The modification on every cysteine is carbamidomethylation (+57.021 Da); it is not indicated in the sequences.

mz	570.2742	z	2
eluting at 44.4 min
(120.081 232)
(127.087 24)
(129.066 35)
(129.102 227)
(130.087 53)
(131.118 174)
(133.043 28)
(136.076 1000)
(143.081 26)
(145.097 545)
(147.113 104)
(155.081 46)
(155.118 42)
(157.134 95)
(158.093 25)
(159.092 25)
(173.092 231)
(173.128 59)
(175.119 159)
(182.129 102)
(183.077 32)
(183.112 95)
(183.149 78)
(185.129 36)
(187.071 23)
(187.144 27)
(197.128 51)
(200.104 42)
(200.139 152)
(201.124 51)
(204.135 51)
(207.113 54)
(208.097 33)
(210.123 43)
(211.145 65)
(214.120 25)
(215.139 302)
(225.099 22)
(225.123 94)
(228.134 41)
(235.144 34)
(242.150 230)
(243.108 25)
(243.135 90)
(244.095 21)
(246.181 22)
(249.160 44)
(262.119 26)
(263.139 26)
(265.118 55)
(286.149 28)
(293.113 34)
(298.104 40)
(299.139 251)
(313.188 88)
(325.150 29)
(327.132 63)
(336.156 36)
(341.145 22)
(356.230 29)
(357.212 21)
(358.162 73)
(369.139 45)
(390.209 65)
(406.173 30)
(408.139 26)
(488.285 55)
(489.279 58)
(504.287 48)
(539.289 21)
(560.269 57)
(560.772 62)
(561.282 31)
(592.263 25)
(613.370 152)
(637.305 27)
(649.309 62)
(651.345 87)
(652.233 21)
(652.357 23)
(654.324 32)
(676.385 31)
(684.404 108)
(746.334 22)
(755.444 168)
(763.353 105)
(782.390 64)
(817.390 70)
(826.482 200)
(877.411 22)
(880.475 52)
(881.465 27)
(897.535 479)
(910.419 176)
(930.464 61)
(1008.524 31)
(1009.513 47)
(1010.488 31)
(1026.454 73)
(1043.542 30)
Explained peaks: 136.08 (imm Y); 215.14 (a2); 129.10 (y1-H2O); 147.11 (y1); 225.12 (b2-H2O); 243.14 (b2); 651.35 (y5); 358.16 (b3); 1026.45 (y8); 782.39 (y6); 488.29 (y4); 130.09 (y1-NH3); 406.17 (int(YNQ)); 356.23 (y3-H2O); 246.18 (y2); 357.21 (y3-NH3)
Best match: LEDMYNQVK (confidence 0.99)
Molecular formula: C49H78N12O17S | Cleavages seen: 7 of 8 | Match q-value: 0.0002 | Species: Dicentrarchus labrax | Residues whose order the peaks leave open: N6-Q7

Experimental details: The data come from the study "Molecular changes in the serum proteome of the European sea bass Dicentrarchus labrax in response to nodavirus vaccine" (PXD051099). Source species: Dicentrarchus labrax. Experimental condition: material: blood serum. Cleavage enzyme: trypsin. Spectra were acquired on Orbitrap Exploris 480.